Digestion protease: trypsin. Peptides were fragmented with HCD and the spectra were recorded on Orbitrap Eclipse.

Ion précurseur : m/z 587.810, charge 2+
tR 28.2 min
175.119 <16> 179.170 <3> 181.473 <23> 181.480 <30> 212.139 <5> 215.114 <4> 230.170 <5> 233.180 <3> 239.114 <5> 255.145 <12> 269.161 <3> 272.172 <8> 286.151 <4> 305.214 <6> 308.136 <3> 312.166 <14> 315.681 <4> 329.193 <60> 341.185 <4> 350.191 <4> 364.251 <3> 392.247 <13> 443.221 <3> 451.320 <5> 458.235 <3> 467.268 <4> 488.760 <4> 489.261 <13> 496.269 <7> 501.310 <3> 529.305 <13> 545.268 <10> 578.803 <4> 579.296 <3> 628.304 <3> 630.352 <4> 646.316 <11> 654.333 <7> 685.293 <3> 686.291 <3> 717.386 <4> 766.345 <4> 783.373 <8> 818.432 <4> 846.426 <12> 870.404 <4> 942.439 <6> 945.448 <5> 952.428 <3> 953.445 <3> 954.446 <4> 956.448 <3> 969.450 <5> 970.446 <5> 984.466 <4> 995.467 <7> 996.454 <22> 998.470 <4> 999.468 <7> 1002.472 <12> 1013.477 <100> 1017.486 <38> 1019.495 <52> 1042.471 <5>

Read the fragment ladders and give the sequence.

The 2+ precursor at m/z 587.810 corresponds to a neutral mass of 1173.605 Da.

y-ion ladder, read starting at the C-terminus, from H2O plus a proton (19.018):
y1 175.119: +156.101 = R
y2 272.172: +97.053 = P
y3 329.193: +57.021 = G
y4 458.235: +129.042 = E
y5 545.268: +87.033 = S
y6 646.316: +101.048 = T
y7 783.373: +137.057 = H
MH+ exceeds the last y ion by 391.24, corresponding to S with the terminal +304.21

Series: b; read from: N-terminus; start: a proton (1.007):
b1 392.247: +391.240 = S with the terminal +304.21
b2 529.305: +137.058 = H
b3 630.352: +101.047 = T
b4 717.386: +87.034 = S
b5 846.426: +129.040 = E
Delta mass, final b ion to full peptide (MH+ minus water): 310.18 = an unread stretch

Peptide: [+304.2071]-SHTSEGPR | calculated mass: 1173.606 Da.

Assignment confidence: confident
Ion assignments:
- 175.12: y1
- 255.15: y2-NH3
- 272.17: y2
- 305.21: intact tag
- 312.17: y3-NH3
- 329.19: y3
- 350.19: b4-H2O^2
- 364.25: a1
- 392.25: b1
- 443.22: b6-H2O^2
- 458.24: y4
- 501.31: a2
- 529.31: b2
- 545.27: y5
- 578.80: precursor-H2O^2
- 579.30: precursor-NH3^2
- 628.30: y6-H2O
- 630.35: b3
- 646.32: y6
- 717.39: b4
- 766.35: y7-NH3
- 783.37: y7
- 818.43: a5
- 846.43: b5